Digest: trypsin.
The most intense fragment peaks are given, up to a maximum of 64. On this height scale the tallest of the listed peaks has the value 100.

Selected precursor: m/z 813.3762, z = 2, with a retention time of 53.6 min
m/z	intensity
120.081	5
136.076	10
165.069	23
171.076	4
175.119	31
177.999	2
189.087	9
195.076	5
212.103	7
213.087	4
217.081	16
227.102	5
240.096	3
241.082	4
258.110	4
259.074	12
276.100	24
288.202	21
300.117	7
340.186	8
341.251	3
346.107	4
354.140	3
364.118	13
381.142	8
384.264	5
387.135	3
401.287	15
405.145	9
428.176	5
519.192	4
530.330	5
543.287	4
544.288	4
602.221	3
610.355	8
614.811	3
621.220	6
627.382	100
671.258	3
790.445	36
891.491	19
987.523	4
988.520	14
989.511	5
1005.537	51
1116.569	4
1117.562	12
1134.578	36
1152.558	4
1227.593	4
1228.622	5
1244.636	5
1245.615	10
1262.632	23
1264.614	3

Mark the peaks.
imm Y 136.076 | y1 175.119 | a2 189.087 | b2 217.081 | int. PE 227.102 | int. QE-18 240.096 | int. QE 258.110 | int. M[+15.9949]Q 276.100 | y2 288.202 | b3-64 300.117 | int. PEI 340.186 | b3-18 346.107 | b3 364.118 | y3-17 384.264 | int. EM[+15.9949]Q-18 387.135 | y3 401.287 | int. EM[+15.9949]Q 405.145 | b4-64 428.176 | y4 530.330 | y5-17 610.355 | b5 621.220 | y5 627.382 | b6-64 671.258 | y6 790.445 | y7 891.491 | y8-18 987.523 | y8 1005.537 | y9-18 1116.569 | y9 1134.578 | y10-18 1244.636 | y10-17 1245.615 | y10 1262.632

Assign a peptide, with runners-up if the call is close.
SEM[+15.9949]QENTYPEILR (secure)

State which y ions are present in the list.
y1, y2, y3, y4, y5, y6, y7, y8, y9 and y10.

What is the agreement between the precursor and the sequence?
Error -1.5 ppm vs. calculated m/z 813.3774.

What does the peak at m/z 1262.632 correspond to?
The signal at m/z 1262.632 corresponds to y10, namely the last 10 residues (QENTYPEILR), charge 1+.